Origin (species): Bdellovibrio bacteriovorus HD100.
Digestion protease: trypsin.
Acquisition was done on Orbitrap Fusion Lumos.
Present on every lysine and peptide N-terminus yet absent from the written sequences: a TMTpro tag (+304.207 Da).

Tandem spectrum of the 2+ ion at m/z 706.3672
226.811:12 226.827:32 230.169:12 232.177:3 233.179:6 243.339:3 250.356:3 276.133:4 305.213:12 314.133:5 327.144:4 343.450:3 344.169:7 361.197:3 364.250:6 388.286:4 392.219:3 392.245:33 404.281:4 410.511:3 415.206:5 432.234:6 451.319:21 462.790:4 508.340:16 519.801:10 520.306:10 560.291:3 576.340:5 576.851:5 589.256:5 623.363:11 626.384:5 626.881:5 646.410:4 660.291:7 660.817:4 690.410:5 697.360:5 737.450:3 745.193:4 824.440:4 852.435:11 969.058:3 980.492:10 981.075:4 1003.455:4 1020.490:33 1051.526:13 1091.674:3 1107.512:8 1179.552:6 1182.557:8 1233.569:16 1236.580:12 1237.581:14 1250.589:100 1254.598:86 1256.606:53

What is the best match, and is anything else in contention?
SPSEFQAWR
Chance of being right: 98%

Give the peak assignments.
305.213 is intact tag; 314.133 is internal PSE; 344.169 is y2-NH3; 361.197 is y2; 364.250 is a1; 392.245 is b1; 415.206 is y3-NH3; 432.234 is y3; 560.291 is y4; 576.340 is b3; 589.256 is internal PSEFQ; 697.360 is p-H2O^2+; 824.440 is a5; 852.435 is b5; 980.492 is b6; 1003.455 is y8-NH3; 1020.490 is y8; 1051.526 is b7

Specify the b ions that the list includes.
b1, b3, b5, b6 and b7.

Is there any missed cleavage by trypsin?
The peptide contains none.

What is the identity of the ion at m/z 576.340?
You are looking at b3 at m/z 576.340, which corresponds to the first 3 residues (SPS), charge 1+.

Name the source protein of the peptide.
Pantothenate synthetase (panC, Q6MHI2), residues 7 to 15.